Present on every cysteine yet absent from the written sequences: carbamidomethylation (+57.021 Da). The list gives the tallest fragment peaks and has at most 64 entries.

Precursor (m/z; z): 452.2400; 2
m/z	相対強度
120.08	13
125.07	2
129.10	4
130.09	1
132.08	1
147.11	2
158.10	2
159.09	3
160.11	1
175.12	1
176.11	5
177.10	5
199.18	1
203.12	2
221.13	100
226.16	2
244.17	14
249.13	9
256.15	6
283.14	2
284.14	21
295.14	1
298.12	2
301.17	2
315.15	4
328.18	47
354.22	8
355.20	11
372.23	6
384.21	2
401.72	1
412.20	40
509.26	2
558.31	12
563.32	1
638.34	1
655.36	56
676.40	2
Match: TFPWQPK
Posterior probability: 90%
Lower-ranked matches: none
Theoretical neutral mass: 902.4650 Da
Error: +0.5 ppm
Bonds covered: 6 of 6
From protein: Nuclear pore membrane glycoprotein 210 (NUP210, Q8TEM1)
Taxon: Homo sapiens
Measured neutral mass: 902.465 Da
Stretches of unproven order: none
Marked peaks:
120.08  F immonium
129.10  y_1-H2O+
130.09  y_1-NH3+
147.11  y_1+
159.09  W immonium
221.13  a_2+
226.16  y_2-H2O+
244.17  y_2+
249.13  b_2+
256.15  internal-PW-CO
284.14  internal-PW
315.15  internal-WQ
328.18  y_5++
354.22  y_3-H2O+
355.20  y_3-NH3+
372.23  y_3+
401.72  y_6++
412.20  internal-PWQ
509.26  internal-PWQP
558.31  y_4+
638.34  y_5-NH3+
655.36  y_5+

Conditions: Origin (species): Homo sapiens. Tandem mass spectra were obtained by HCD.